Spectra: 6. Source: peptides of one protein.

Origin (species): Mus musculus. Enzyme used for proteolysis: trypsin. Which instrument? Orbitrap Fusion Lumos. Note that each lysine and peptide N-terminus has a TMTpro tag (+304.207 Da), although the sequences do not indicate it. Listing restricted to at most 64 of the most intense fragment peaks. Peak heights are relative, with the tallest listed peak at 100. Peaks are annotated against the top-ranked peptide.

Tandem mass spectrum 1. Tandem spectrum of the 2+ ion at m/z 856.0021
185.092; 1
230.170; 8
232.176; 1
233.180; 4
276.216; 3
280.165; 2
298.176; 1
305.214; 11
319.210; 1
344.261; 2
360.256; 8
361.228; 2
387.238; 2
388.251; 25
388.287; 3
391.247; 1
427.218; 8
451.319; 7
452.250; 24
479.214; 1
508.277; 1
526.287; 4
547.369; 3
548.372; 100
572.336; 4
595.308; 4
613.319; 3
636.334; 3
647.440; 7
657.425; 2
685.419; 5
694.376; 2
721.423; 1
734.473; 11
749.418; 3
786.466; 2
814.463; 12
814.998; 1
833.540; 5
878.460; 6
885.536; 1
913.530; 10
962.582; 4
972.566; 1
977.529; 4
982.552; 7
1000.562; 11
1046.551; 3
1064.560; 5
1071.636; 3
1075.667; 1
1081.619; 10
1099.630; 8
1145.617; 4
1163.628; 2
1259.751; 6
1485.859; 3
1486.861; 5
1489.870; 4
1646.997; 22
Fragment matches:
| m/z | ion |
|---|---|
| 185.092 | PS internal |
| 280.165 | PSL-H2O internal |
| 298.176 | PSL internal |
| 305.214 | whole tag |
| 427.218 | PSLE internal |
| 451.319 | y1 |
| 452.250 | b1 |
| 526.287 | PSLEV internal |
| 548.372 | y2 |
| 572.336 | b3-CH4SO |
| 613.319 | PSLEVS internal |
| 636.334 | b3 |
| 647.440 | y3 |
| 685.419 | b4-CH4SO |
| 721.423 | a4 |
| 734.473 | y4 |
| 749.418 | b4 |
| 814.463 | b5-CH4SO |
| 833.540 | y5 |
| 878.460 | b5 |
| 913.530 | b6-CH4SO |
| 962.582 | y6 |
| 977.529 | b6 |
| 1000.562 | b7-CH4SO |
| 1046.551 | b7-H2O |
| 1064.560 | b7 |
| 1075.667 | y7 |
| 1099.630 | b8-CH4SO |
| 1145.617 | b8-H2O |
| 1163.628 | b8 |
| 1259.751 | y9 |
Candidates, best first:
1. M(+15.99)PSLEVSVPK - 99%

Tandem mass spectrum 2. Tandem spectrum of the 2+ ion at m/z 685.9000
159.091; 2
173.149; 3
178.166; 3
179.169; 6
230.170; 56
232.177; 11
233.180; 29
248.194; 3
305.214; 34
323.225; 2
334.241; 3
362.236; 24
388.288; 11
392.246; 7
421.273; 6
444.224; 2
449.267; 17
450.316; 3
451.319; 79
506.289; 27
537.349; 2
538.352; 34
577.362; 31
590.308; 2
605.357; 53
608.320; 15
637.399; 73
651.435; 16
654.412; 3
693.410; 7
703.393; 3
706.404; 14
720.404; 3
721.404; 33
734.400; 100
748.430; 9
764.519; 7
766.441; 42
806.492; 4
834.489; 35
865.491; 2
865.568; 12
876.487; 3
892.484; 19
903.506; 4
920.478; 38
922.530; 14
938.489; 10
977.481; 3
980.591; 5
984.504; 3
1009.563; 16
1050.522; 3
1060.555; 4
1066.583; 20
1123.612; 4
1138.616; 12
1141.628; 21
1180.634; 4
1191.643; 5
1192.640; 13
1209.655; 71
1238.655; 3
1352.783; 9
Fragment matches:
| m/z | ion |
|---|---|
| 159.091 | imm(W) |
| 305.214 | whole tag |
| 334.241 | a1 |
| 362.236 | b1 |
| 421.273 | a2 |
| 449.267 | b2 |
| 451.319 | y1 |
| 506.289 | b3 |
| 577.362 | a4 |
| 605.357 | b4 |
| 637.399 | y2 |
| 706.404 | a5 |
| 734.400 | b5 |
| 748.430 | y3-H2O |
| 766.441 | y3 |
| 892.484 | a6 |
| 920.478 | b6 |
| 922.530 | y5 |
| 1009.563 | y6 |
Candidates, best first:
1. GSGVEWK - 99%

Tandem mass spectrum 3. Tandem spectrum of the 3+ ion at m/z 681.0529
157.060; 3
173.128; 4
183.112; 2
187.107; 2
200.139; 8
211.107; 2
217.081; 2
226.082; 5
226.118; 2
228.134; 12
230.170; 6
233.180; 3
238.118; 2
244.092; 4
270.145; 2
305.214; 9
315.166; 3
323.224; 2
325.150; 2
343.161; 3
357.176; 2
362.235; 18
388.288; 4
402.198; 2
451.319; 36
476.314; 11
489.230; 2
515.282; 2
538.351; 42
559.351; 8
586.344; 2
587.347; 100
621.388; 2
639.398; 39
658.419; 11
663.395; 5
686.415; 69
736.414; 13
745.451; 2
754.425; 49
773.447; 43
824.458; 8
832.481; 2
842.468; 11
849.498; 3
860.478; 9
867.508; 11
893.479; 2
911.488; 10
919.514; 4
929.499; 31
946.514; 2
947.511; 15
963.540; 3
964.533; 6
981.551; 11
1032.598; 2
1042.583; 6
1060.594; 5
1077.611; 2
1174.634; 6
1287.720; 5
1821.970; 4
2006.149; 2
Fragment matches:
| m/z | ion |
|---|---|
| 187.107 | VS internal |
| 200.139 | QV-CO internal |
| 217.081 | DT internal |
| 226.118 | PQ internal |
| 228.134 | QV internal |
| 305.214 | whole tag |
| 315.166 | QVS internal |
| 343.161 | NLD internal |
| 362.235 | b1 |
| 402.198 | QVSS internal |
| 451.319 | y1 |
| 538.351 | y2 |
| 559.351 | a3 |
| 587.347 | b3 |
| 621.388 | y3-H2O |
| 639.398 | y3 |
| 658.419 | a4 |
| 686.415 | b4 |
| 736.414 | y4-H2O |
| 745.451 | a5 |
| 754.425 | y4 |
| 773.447 | b5 |
| 832.481 | a6 |
| 842.468 | b6-H2O |
| 849.498 | y5-H2O |
| 860.478 | b6 |
| 867.508 | y5 |
| 919.514 | a7 |
| 929.499 | b7-H2O |
| 947.511 | b7 |
| 963.540 | y6-H2O |
| 964.533 | y6-NH3 |
| 981.551 | y6 |
| 1032.598 | a8 |
| 1042.583 | b8-H2O |
| 1060.594 | b8 |
| 1077.611 | y7-NH3 |
| 1174.634 | b9 |
| 1287.720 | b10 |
Candidates, best first:
1. GPQVSSSLNLDTSK - 99%

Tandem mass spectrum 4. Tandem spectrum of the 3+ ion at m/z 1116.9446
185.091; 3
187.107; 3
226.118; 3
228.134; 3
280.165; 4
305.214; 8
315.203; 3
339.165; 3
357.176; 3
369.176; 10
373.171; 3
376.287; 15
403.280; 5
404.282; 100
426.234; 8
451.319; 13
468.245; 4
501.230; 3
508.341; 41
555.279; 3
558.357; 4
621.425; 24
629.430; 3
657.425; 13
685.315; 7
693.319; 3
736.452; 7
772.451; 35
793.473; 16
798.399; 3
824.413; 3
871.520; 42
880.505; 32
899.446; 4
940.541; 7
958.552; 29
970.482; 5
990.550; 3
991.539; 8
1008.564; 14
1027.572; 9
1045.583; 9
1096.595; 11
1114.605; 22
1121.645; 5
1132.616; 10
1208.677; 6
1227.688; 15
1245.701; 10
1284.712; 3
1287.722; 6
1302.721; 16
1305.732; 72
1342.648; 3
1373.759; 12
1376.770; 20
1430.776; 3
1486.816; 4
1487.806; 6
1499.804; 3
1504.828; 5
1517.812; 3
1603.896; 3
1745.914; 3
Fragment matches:
| m/z | ion |
|---|---|
| 185.091 | PS internal |
| 187.107 | VS internal |
| 228.134 | VQ internal |
| 305.214 | whole tag |
| 339.165 | EVQ-H2O internal |
| 357.176 | EVQ internal |
| 369.176 | PGVD internal |
| 373.171 | GSVE internal |
| 376.287 | a1 |
| 404.282 | b1 |
| 426.234 | PSLQ internal |
| 451.319 | y1 |
| 468.245 | PGVDV internal |
| 508.341 | y2 |
| 555.279 | PGVDVS internal |
| 558.357 | b3 |
| 621.425 | y3 |
| 629.430 | a4 |
| 657.425 | b4 |
| 736.452 | y4 |
| 772.451 | b5 |
| 793.473 | y5 |
| 871.520 | b6 |
| 880.505 | y6 |
| 940.541 | b7-H2O |
| 958.552 | b7 |
| 990.550 | y7-H2O |
| 991.539 | y7-NH3 |
| 1008.564 | y7 |
| 1027.572 | b8-H2O |
| 1045.583 | b8 |
| 1114.605 | b9-H2O |
| 1121.645 | y8 |
| 1132.616 | b9 |
| 1208.677 | y9 |
| 1227.688 | b10-H2O |
| 1245.701 | b10 |
| 1284.712 | b11-H2O |
| 1287.722 | y10-H2O |
| 1302.721 | b11 |
| 1305.732 | y10 |
| 1373.759 | b12 |
| 1376.770 | y11 |
| 1430.776 | b13 |
| 1486.816 | y12-H2O |
| 1487.806 | y12-NH3 |
| 1499.804 | b14-H2O |
| 1504.828 | y12 |
| 1517.812 | b14 |
| 1603.896 | y13 |
| 1745.914 | b16 |
Candidates, best first:
1. VPGVDVSSSLGAGSVEVQAPSLQSGDIGK - 99%

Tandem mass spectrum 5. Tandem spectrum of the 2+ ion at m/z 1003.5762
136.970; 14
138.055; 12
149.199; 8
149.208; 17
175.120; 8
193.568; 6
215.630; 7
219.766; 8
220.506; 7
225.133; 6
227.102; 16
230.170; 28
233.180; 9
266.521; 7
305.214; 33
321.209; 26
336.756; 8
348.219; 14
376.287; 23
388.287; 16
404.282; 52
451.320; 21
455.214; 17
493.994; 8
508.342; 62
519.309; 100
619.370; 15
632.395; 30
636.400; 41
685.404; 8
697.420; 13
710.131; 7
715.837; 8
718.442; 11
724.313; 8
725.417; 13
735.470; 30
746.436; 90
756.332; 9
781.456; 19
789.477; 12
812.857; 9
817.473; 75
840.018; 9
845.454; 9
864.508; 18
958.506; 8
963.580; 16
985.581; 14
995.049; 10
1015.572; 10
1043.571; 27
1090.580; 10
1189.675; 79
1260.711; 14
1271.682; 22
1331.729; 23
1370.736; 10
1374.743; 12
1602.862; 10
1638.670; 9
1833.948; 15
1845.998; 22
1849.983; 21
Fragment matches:
| m/z | ion |
|---|---|
| 227.102 | PE internal |
| 305.214 | whole tag |
| 376.287 | a1 |
| 404.282 | b1 |
| 451.320 | y1 |
| 455.214 | PEVE internal |
| 508.342 | y2 |
| 519.309 | b2 |
| 619.370 | y3-NH3 |
| 632.395 | b3 |
| 636.400 | y3 |
| 718.442 | y4-NH3 |
| 735.470 | y4 |
| 746.436 | b4 |
| 789.477 | a5 |
| 817.473 | b5 |
| 864.508 | y5 |
| 963.580 | y6 |
| 1015.572 | a7 |
| 1043.571 | b7 |
| 1189.675 | y8 |
| 1260.711 | y9 |
| 1271.682 | b9 |
| 1370.736 | b10 |
| 1374.743 | y10 |
| 1602.862 | y12 |
Candidates, best first:
1. VDINAPEVEVQGK - 99%

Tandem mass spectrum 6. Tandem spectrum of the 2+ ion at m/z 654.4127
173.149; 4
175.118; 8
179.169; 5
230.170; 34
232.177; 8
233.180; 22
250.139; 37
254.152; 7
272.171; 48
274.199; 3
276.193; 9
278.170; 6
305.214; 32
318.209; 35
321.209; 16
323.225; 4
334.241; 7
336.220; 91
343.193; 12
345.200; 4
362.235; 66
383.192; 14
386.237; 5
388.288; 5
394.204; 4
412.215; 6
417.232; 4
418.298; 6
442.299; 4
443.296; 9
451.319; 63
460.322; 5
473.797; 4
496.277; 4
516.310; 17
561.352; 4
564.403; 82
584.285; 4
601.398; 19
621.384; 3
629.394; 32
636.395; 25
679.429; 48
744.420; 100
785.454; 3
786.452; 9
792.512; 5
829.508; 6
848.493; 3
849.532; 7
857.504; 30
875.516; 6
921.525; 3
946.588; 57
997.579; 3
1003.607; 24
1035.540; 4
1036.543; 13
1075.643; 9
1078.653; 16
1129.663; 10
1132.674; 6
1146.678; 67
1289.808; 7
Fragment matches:
| m/z | ion |
|---|---|
| 305.214 | whole tag |
| 334.241 | a1 |
| 362.235 | b1 |
| 383.192 | PGID internal |
| 451.319 | y1 |
| 473.797 | y6 2+ |
| 496.277 | PGIDI internal |
| 516.310 | b3 |
| 564.403 | y2 |
| 601.398 | a4 |
| 629.394 | b4 |
| 679.429 | y3 |
| 744.420 | b5 |
| 792.512 | y4 |
| 829.508 | a6 |
| 849.532 | y5 |
| 857.504 | b6 |
| 946.588 | y6 |
Candidates, best first:
1. GPGIDIK - 99%

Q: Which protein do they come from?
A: AHNAK nucleoprotein (Ahnak, E9Q616).